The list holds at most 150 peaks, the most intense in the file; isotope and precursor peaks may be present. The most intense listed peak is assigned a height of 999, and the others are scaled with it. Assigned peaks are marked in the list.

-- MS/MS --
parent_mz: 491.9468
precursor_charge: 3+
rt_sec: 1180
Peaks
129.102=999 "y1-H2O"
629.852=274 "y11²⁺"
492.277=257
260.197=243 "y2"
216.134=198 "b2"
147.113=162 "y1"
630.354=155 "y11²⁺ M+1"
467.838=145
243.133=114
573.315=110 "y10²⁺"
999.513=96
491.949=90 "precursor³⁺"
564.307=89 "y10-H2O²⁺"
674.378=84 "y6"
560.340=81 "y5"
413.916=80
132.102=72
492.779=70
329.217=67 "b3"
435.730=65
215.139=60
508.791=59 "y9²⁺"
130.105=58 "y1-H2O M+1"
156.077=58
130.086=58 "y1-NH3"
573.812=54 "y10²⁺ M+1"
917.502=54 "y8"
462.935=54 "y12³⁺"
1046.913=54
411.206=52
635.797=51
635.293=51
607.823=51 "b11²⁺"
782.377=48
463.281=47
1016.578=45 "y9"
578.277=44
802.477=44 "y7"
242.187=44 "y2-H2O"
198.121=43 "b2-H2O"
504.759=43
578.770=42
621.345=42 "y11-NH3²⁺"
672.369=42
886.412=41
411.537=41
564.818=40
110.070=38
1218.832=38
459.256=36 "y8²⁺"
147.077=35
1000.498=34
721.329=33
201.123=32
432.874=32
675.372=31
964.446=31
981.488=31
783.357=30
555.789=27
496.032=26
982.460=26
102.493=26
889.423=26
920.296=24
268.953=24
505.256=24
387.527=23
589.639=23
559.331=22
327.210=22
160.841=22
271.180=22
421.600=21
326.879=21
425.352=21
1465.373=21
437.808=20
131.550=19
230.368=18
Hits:
* SKIEVDKNGKDLK | 0.99
Elemental formula: C63H112N18O22 | Monoisotopic mass: 1472.8199 Da | Precursor error: -0.9 ppm | Intensity explained: 57% | Backbone bonds with an ion: 10 of 12 | Protein match: Versican core protein (VCAN, P13611) | Organism: Homo sapiens | Measured neutral mass: 1472.819 Da | Residues whose order the peaks leave open: G9-D11

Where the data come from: The sample material stems from Homo sapiens. The technique used to fragment the peptides was HCD.